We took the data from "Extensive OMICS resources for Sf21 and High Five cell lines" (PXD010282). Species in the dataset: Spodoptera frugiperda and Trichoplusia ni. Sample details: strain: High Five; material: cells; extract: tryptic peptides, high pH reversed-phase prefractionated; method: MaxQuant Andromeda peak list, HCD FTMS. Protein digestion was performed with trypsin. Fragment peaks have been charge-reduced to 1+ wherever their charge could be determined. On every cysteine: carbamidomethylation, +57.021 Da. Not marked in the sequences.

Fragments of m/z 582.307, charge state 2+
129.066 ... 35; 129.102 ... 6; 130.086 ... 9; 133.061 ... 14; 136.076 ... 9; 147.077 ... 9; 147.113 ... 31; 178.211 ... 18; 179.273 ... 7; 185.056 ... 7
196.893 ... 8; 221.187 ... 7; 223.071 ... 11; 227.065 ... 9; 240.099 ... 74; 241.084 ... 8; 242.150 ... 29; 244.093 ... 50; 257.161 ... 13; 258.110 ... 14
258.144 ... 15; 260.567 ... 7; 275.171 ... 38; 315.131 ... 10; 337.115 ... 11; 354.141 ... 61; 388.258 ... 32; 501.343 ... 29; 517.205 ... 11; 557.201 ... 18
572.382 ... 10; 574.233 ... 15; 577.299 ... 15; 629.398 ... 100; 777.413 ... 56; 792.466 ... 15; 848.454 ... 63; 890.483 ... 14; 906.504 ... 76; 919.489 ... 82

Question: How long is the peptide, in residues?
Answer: It has 10 residues.

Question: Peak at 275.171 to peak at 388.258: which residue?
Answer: The separation is 113.087, consistent with leucine or isoleucine (L/I) at residue mass 113.084.

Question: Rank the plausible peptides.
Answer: EQNYGAIIQK, probability 99%

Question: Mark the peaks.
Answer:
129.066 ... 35 [internal-GA]; 129.102 ... 6 [y1-H2O]; 130.086 ... 9 [y1-NH3]; 133.061 ... 14 [unassigned]; 136.076 ... 9 [imm. Y]; 147.077 ... 9 [unassigned]; 147.113 ... 31 [y1]; 178.211 ... 18 [unassigned]; 179.273 ... 7 [unassigned]; 185.056 ... 7 [unassigned]
196.893 ... 8 [unassigned]; 221.187 ... 7 [unassigned]; 223.071 ... 11 [unassigned]; 227.065 ... 9 [unassigned]; 240.099 ... 74 [b2-H2O]; 241.084 ... 8 [b2-NH3]; 242.150 ... 29 [internal-IQ]; 244.093 ... 50 [unassigned]; 257.161 ... 13 [y2-H2O]; 258.110 ... 14 [b2]
258.144 ... 15 [y2-NH3]; 260.567 ... 7 [unassigned]; 275.171 ... 38 [y2]; 315.131 ... 10 [unassigned]; 337.115 ... 11 [unassigned]; 354.141 ... 61 [b3-H2O]; 388.258 ... 32 [y3]; 501.343 ... 29 [y4]; 517.205 ... 11 [b4-H2O]; 557.201 ... 18 [unassigned]
572.382 ... 10 [y5]; 574.233 ... 15 [b5-H2O]; 577.299 ... 15 [unassigned]; 629.398 ... 100 [y6]; 777.413 ... 56 [unassigned]; 792.466 ... 15 [y7]; 848.454 ... 63 [unassigned]; 890.483 ... 14 [unassigned]; 906.504 ... 76 [y8]; 919.489 ... 82 [unassigned]

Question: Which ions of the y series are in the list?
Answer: y1, y2, y3, y4, y5, y6, y7 and y8.